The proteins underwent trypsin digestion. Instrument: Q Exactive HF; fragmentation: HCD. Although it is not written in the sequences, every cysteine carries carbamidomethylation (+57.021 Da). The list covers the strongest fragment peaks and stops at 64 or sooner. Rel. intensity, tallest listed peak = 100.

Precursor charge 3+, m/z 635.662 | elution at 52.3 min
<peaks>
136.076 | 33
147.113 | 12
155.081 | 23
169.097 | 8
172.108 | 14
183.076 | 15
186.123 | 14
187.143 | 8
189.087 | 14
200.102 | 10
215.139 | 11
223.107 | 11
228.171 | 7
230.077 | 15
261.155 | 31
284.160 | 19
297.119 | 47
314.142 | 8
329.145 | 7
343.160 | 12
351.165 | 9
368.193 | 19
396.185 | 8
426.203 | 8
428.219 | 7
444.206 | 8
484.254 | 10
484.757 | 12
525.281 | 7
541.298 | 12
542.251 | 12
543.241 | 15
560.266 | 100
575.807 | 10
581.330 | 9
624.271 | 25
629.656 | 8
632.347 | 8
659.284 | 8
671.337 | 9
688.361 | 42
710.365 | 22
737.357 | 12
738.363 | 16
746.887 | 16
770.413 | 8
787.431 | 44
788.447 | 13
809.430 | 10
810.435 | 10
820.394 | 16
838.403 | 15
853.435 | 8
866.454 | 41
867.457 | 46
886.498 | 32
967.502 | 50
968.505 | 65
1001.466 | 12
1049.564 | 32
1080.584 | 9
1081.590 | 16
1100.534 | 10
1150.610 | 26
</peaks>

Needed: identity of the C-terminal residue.
Lysine, K.

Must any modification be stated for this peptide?
None.

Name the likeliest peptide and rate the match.
QANVNDLTYVVKPSDNK
Certainty: 99%
Runners-up: -

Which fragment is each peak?
147.113 -> y1, 261.155 -> y2, 560.266 -> y5, 688.361 -> y6, 787.431 -> y7, 886.498 -> y8, 1049.564 -> y9, 525.281 -> y9++, 1150.610 -> y10, 575.807 -> y10++, 632.347 -> y11++, 746.887 -> y13++, 853.435 -> y15++, 200.102 -> b2, 314.142 -> b3, 223.107 -> y4-H2O++, 542.251 -> y5-H2O, 543.241 -> y5-NH3, 671.337 -> y6-NH3, 738.363 -> y13-NH3++, 183.076 -> b2-NH3, 297.119 -> b3-NH3, 396.185 -> b4-NH3, 624.271 -> b6-H2O, 737.357 -> b7-H2O, 838.403 -> b8-H2O, 1001.466 -> b9-H2O, 1100.534 -> b10-H2O, 172.108 -> a2, 629.656 -> p-H2O+++, 187.143 -> internal LT-CO, 215.139 -> internal LT, 228.171 -> internal VK, 230.077 -> internal ND, 329.145 -> internal VND, 343.160 -> internal NDL, 444.206 -> internal NDLT, 136.076 -> Imm-Y
Likely interfering peptide: STITGVEMFRK [z=2] - 189.087 -> b2, 710.365 -> y5, 809.430 -> y6, 866.454 -> y7, 967.502 -> y8, 1080.584 -> y9